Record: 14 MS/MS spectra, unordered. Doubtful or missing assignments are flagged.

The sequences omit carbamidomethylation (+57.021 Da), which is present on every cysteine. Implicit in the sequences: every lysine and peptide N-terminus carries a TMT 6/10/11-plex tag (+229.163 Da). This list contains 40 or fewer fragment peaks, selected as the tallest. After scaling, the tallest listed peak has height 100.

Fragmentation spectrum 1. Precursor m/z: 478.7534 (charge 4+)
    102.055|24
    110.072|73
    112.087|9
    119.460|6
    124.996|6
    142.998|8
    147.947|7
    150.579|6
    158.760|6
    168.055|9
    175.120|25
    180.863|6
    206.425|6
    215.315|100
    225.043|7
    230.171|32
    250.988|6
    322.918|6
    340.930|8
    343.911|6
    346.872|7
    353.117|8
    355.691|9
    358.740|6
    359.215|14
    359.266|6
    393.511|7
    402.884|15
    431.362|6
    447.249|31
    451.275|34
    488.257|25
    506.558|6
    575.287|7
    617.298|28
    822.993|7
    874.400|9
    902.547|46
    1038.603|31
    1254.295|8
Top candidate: EEEQEHSNKAPR
Confidence in the match: almost certain
Marked peaks: 175.120: y1; 451.275: y6++; 1038.603: y7; 346.872: y7+++; 359.215: b1; 488.257: b2; 617.298: b3; 874.400: b5; 102.055: imm(E); 110.072: imm(H); 112.087: imm(R-NH3); 230.171: whole tag

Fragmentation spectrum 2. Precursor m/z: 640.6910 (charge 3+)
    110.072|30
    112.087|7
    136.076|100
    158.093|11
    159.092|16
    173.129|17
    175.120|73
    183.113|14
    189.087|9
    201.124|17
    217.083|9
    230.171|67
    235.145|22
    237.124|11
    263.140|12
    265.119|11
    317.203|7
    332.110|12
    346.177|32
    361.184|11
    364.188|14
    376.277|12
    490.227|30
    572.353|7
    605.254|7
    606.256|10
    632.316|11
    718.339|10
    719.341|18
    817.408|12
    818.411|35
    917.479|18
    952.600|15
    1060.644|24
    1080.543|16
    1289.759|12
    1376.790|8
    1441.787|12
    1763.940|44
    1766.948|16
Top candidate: SLASKDVESPSWR
Confidence in the match: highly likely
Marked peaks: 175.120: y1; 632.316: y5; 317.203: b1; 1060.644: b6; 158.093: y1-NH3; 112.087: imm(R-NH3); 159.092: imm(W); 230.171: whole tag

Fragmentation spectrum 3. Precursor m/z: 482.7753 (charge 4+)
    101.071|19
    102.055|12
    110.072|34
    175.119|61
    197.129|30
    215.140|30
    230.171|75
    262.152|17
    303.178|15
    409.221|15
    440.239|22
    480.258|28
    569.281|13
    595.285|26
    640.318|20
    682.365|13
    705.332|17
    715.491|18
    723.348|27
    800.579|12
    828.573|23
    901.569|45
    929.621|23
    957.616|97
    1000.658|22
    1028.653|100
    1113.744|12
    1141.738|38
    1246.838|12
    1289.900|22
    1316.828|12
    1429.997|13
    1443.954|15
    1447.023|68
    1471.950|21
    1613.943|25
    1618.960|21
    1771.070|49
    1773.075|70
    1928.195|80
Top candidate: KQLEALM(+15.99)AEHQR
Confidence in the match: almost certain
Marked peaks: 175.119: y1; 303.178: y2; 440.239: y3; 569.281: y4; 640.318: y5; 715.491: b2; 828.573: b3; 957.616: b4; 1028.653: b5; 1141.738: b6; 800.579: a3; 929.621: a4; 1000.658: a5; 1113.744: a6; 101.071: imm(Q); 102.055: imm(E); 110.072: imm(H); 230.171: whole tag

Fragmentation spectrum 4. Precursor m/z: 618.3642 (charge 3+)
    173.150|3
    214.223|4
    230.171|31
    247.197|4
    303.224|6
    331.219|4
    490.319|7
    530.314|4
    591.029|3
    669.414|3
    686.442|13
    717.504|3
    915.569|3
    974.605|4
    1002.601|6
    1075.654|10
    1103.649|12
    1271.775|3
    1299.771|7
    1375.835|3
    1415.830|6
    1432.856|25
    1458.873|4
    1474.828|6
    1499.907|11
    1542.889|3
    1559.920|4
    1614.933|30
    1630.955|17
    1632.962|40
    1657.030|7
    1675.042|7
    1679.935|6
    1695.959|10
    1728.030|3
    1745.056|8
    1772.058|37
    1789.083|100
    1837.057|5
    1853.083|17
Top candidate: TM(+15.99)KGSSTPVKN
Confidence in the match: highly likely
Marked peaks: 490.319: y2; 686.442: y4; 1375.835: y9; 331.219: b1; 669.414: y4-NH3; 1458.873: y10-CH4SO; 915.569: b5-CH4SO; 1002.601: b6-CH4SO; 1103.649: b7-CH4SO; 1299.771: b9-CH4SO; 1657.030: b10-CH4SO; 303.224: a1; 1853.083: p; 230.171: whole tag

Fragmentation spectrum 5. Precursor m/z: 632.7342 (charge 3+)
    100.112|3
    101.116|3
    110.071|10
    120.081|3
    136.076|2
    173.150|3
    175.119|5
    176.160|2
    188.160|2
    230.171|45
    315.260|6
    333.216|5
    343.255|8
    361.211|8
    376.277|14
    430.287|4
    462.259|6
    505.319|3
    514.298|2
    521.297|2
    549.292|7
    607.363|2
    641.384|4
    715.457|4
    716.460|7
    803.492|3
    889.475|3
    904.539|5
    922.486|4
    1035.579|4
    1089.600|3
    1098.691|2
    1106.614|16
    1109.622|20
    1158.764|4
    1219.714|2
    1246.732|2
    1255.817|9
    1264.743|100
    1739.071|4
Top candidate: LSPNPPNLTKK
Confidence in the match: highly likely
Marked peaks: 376.277: y1; 1158.764: y6; 1255.817: y7; 343.255: b1; 430.287: b2; 641.384: b4; 315.260: a1; 230.171: whole tag

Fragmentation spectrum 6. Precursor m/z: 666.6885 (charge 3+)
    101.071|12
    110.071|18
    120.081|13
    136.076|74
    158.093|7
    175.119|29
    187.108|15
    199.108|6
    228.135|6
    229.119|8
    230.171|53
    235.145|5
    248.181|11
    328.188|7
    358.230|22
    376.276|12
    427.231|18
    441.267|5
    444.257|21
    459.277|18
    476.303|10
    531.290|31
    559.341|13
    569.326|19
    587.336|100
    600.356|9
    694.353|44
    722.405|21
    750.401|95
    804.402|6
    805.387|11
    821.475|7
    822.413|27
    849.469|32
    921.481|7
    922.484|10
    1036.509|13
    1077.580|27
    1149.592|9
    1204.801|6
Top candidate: QTQYVLDVQYSPTAR
Confidence in the match: almost certain
Marked peaks: 175.119: y1; 444.257: y4; 531.290: y5; 694.353: y6; 822.413: y7; 921.481: y8; 1036.509: y9; 1149.592: y10; 358.230: b1; 459.277: b2; 587.336: b3; 750.401: b4; 849.469: b5; 1077.580: b7; 158.093: y1-NH3; 427.231: y4-NH3; 804.402: y7-H2O; 805.387: y7-NH3; 441.267: b2-H2O; 569.326: b3-H2O; 559.341: a3; 722.405: a4; 821.475: a5; 199.108: int(PT); 228.135: int(VQ); 229.119: int(LD); 328.188: int(VLD); 101.071: imm(Q); 136.076: imm(Y); 230.171: whole tag

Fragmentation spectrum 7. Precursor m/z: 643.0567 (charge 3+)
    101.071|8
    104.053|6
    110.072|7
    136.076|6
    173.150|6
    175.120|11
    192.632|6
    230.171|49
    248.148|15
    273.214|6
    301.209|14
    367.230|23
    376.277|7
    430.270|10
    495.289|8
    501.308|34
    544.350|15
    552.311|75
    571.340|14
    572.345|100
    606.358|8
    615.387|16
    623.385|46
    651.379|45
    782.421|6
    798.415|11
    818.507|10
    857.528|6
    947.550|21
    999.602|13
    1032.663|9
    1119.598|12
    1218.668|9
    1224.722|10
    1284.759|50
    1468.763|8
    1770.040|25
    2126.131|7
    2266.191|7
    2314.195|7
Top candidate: ADTIAKNELHK
Confidence in the match: about even
Marked peaks: 376.277: y1; 301.209: b1; 651.379: b8++; 273.214: a1; 110.072: imm(H); 230.171: whole tag

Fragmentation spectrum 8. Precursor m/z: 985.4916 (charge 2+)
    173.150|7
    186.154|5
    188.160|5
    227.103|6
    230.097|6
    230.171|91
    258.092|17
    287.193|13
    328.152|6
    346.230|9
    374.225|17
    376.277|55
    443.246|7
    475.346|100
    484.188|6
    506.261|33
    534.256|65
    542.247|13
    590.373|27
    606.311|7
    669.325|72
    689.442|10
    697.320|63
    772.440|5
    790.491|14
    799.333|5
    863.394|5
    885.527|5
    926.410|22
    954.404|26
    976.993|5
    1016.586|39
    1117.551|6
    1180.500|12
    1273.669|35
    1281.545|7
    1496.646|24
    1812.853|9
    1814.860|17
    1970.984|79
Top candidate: GSCYPCPETVDVK
Confidence in the match: almost certain
Marked peaks: 376.277: y1; 475.346: y2; 590.373: y3; 689.442: y4; 790.491: y5; 1016.586: y7; 1273.669: y9; 287.193: b1; 374.225: b2; 534.256: b3; 697.320: b4; 954.404: b6; 1180.500: b8; 1281.545: b9; 346.230: a2; 506.261: a3; 669.325: a4; 926.410: a6; 227.103: int(PE); 230.097: int(PC-CO); 258.092: int(PC); 328.152: int(PET); 484.188: int(PCPE); 542.247: int(PETVD); 230.171: whole tag

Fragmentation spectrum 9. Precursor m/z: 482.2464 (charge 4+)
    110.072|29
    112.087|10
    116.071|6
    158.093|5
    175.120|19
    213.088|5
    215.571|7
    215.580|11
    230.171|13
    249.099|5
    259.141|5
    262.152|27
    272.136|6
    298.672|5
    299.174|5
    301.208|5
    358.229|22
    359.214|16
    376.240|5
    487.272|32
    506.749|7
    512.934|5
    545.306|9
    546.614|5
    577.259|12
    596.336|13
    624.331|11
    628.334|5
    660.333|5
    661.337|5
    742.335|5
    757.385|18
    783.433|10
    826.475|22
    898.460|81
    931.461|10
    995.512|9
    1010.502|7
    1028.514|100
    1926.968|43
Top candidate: AGPGDRDPPTRGEESR
Confidence in the match: almost certain
Marked peaks: 175.120: y1; 262.152: y2; 577.259: y5; 931.461: y8; 1028.514: y9; 301.208: b1; 358.229: b2; 783.433: b6; 898.460: b7; 995.512: b8; 158.093: y1-NH3; 1010.502: y9-H2O; 213.088: int(DP); 272.136: int(DR); 112.087: imm(R-NH3); 230.171: whole tag

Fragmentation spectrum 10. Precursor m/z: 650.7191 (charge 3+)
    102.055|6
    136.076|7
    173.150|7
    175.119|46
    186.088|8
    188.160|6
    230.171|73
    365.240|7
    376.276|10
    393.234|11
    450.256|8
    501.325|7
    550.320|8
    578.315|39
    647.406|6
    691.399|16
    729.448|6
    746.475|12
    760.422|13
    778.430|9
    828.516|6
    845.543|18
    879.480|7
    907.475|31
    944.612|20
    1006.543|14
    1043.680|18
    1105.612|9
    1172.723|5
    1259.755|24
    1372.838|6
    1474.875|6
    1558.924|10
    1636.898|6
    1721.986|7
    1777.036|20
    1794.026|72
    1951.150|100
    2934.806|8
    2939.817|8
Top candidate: YGQISEVVVVKDR
Confidence in the match: almost certain
Marked peaks: 175.119: y1; 647.406: y3; 746.475: y4; 845.543: y5; 944.612: y6; 1043.680: y7; 1172.723: y8; 1259.755: y9; 1372.838: y10; 393.234: b1; 450.256: b2; 578.315: b3; 691.399: b4; 778.430: b5; 907.475: b6; 1006.543: b7; 1105.612: b8; 729.448: y4-NH3; 828.516: y5-NH3; 760.422: b5-H2O; 365.240: a1; 550.320: a3; 879.480: a6; 186.088: int(GQ); 102.055: imm(E); 136.076: imm(Y); 230.171: whole tag

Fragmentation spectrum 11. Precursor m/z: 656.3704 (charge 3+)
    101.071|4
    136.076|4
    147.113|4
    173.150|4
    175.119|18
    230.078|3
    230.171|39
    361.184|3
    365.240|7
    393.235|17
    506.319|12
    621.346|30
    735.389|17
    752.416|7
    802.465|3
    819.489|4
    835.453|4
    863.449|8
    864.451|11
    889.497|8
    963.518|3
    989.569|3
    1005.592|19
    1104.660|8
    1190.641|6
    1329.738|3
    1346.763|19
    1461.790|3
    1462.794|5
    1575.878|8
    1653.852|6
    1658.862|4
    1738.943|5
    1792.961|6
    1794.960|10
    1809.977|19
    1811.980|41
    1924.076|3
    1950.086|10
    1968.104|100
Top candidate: YIDNQVVSTKGER
Confidence in the match: almost certain
Marked peaks: 175.119: y1; 361.184: y3; 819.489: y5; 1005.592: y7; 1104.660: y8; 1346.763: y10; 1461.790: y11; 393.235: b1; 506.319: b2; 621.346: b3; 735.389: b4; 863.449: b5; 802.465: y5-NH3; 889.497: y6-NH3; 1329.738: y10-NH3; 365.240: a1; 835.453: a5; 101.071: imm(Q); 136.076: imm(Y); 230.171: whole tag

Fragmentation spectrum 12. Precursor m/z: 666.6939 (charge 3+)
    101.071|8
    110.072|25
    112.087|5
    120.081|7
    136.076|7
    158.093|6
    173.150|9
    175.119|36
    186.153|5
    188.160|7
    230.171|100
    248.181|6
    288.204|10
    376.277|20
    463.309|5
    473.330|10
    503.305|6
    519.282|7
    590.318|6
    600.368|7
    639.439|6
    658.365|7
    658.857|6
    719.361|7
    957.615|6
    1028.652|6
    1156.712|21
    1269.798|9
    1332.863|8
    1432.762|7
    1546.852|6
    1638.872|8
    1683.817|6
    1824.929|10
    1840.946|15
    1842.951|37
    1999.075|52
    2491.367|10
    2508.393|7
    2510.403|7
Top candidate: MGTAENQNKLFMR
Confidence in the match: highly likely
Marked peaks: 175.119: y1; 519.282: b3; 590.318: b4; 719.361: b5; 1432.762: b9; 158.093: y1-NH3; 101.071: imm(Q); 112.087: imm(R-NH3); 120.081: imm(F); 230.171: whole tag

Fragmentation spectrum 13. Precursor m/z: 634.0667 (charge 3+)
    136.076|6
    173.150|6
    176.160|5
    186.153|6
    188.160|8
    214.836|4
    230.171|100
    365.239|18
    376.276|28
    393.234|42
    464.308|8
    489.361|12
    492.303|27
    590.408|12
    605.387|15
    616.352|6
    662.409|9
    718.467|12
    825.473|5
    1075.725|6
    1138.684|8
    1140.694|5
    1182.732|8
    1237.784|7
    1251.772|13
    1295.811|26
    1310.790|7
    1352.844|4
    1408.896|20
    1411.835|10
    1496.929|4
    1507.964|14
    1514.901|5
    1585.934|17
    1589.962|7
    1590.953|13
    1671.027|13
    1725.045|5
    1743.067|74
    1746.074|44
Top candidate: YVLGYKQTLK
Confidence in the match: almost certain
Marked peaks: 376.276: y1; 489.361: y2; 590.408: y3; 718.467: y4; 1075.725: y5; 1295.811: y7; 1408.896: y8; 1507.964: y9; 393.234: b1; 492.303: b2; 605.387: b3; 662.409: b4; 825.473: b5; 1182.732: b6; 1310.790: b7; 1411.835: b8; 365.239: a1; 464.308: a2; 136.076: imm(Y); 230.171: whole tag

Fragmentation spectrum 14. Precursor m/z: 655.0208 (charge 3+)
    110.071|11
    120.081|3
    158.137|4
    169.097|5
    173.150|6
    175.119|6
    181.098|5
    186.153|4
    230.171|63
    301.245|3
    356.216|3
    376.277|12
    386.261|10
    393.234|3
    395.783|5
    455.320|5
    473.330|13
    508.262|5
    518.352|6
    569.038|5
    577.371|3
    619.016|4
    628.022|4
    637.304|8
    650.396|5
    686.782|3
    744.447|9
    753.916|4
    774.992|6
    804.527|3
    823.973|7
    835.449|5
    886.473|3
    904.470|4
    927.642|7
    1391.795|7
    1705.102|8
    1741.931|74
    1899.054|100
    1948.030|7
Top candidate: YDEMVESM(+15.99)KK
Confidence in the match: about even
Alternatives: YDEM(+15.99)VESMKK - less likely
Marked peaks (first sequence): 376.277: y1; 393.234: b1; 508.262: b2; 637.304: b3; 1391.795: y8-CH4SO; 230.171: whole tag

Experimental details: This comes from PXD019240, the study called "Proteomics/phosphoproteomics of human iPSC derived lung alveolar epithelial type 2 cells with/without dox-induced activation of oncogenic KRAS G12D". This sample is of Homo sapiens origin. Human iPSC-derived alveolar epithelial type 2 cells (iAEC2s) engineered with a doxycycline-inducible oncogenic KRAS G12D cassette were used to model the earliest events of lung adenocarcinoma initiation. Dox-exposed and vehicle-exposed cells were compared by TMT-labelled deep proteomics and phosphoproteomics; all eight samples were pooled in one TMT set, so every run holds both conditions. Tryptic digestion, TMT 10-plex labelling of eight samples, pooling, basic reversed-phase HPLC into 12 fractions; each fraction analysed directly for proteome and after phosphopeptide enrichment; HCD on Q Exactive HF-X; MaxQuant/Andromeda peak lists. Proteolysis was carried out with trypsin. The mass spectrometer was Q Exactive HF-X. Processing: isotope clusters collapsed and converted to charge 1; other peaks left as measured.